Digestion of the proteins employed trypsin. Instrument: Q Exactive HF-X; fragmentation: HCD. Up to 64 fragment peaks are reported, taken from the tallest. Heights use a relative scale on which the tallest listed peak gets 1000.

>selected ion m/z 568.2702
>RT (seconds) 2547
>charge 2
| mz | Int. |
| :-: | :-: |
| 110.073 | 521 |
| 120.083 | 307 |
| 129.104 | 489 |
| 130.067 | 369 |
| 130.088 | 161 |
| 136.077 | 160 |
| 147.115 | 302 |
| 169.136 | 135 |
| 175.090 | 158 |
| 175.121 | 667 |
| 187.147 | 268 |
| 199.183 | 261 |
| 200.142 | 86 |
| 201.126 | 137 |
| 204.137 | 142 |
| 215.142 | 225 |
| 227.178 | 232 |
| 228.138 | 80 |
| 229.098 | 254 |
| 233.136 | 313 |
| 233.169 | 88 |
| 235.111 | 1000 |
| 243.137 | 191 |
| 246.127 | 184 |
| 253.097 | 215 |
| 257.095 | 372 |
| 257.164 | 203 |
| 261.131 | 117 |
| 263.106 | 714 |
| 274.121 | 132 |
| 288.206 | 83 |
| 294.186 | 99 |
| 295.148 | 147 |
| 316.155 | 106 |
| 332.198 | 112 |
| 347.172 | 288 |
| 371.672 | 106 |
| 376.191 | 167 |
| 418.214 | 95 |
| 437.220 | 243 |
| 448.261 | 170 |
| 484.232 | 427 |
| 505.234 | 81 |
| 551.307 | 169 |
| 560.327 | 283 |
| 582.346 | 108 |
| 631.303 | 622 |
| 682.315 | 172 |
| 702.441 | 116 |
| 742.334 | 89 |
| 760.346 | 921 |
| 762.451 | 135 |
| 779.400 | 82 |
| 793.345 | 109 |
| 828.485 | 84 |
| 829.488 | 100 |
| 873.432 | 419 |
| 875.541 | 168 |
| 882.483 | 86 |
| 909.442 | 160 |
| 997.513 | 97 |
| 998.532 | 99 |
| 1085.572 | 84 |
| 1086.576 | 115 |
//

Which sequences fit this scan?
DFIEFHGDR
ID confidence: high
Could also be: none

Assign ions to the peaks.
175.121 is y1+, 347.172 is y3+, 484.232 is y4+, 631.303 is y5+, 316.155 is y5++, 760.346 is y6+, 873.432 is y7+, 437.220 is y7++, 263.106 is b2+, 376.191 is b3+, 505.234 is b4+, 742.334 is y6-H2O+, 371.672 is y6-H2O++, 235.111 is a2+, 215.142 is IE-CO internal, 243.137 is IE internal, 110.073 is imm H, 120.083 is imm F

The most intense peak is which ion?
At m/z 235.111 the ion is a2+, which denotes the first 2 residues (DF), charge 1+, minus CO.

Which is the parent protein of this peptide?
acetyl-CoA carboxytransferase (MX635_10605, A0AAW8RBN9, Carnobacterium divergens), residues 29 to 37 (not unique: other genes encoding it, 2).

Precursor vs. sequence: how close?
Error +14.5 ppm vs. calculated m/z 568.2620.